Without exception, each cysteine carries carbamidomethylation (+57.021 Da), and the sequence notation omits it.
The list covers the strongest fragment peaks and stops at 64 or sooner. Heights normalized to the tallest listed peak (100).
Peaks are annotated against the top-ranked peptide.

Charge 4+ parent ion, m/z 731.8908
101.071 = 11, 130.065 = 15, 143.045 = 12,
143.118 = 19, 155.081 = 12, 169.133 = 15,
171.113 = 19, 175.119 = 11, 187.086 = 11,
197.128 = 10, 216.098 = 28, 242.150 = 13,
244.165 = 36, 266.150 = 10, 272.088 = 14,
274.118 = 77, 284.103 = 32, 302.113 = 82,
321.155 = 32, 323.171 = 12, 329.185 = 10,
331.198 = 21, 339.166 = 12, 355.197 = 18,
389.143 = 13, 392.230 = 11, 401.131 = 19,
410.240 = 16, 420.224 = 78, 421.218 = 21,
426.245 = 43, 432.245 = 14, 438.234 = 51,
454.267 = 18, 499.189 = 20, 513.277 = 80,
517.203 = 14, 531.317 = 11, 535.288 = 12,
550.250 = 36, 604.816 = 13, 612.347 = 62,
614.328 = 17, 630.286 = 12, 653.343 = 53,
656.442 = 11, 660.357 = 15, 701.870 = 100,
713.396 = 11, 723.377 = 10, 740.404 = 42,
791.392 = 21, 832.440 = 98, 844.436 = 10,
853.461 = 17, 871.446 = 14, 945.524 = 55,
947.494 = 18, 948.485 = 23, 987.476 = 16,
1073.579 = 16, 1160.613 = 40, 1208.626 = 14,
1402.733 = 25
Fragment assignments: immonium Q 101.071, a2 143.118, b2 171.113, y1 175.119, a3 244.165, int PGPS 339.166, b4-18 355.197, y4 426.245, int PGPSV 438.234, b5-18 454.267, y5 513.277, int PVPGPS 535.288, int PPPEE 550.250, y11^2 604.816, y6 612.347, y12^2 653.343, y13^2 701.870, y7-17 723.377, y7 740.404, b9-18 871.446, y11 1208.626, y13 1402.733
Suggested sequence: AVTTVTQSTPVPGPSVPPPEELQVSPGPR, probability 90%
Formula: C129H210N34O43; Calculated mass: 2923.5291 Da; Explained intensity: 41%; From protein: Host cell factor 1 (HCFC1, P51610); Position in protein: 1483-1511; Organism: Homo sapiens; Order taken from the database: A1-V2, T3-V16, P19-L22, P26-P28

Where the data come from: Organism of origin: Homo sapiens. Conditions of this sample: material: colorectal tissue, microdissected cells (FFPE); clinical group: adenoma. Digestion was done with trypsin. Fragmentation | HCD.